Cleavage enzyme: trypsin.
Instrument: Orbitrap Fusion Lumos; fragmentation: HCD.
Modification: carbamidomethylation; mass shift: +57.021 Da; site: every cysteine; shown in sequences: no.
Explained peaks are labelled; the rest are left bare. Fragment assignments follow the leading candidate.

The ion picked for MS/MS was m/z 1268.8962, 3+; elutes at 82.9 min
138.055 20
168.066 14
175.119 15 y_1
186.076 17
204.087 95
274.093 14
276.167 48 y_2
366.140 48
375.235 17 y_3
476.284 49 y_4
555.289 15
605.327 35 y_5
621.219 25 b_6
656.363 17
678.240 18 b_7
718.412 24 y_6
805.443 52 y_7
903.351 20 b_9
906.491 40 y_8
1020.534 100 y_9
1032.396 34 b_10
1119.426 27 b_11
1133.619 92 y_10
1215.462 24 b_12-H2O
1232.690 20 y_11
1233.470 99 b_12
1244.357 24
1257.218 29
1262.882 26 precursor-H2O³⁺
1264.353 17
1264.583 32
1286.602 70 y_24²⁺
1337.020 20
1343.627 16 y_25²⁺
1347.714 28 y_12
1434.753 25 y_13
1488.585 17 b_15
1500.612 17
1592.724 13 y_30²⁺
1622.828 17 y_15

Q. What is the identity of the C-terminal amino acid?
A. Arginine (R)

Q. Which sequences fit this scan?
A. SMSEDAGPQESNPSADDFTSESTSDVLNTSLETVTR
Reliability: secure, 99%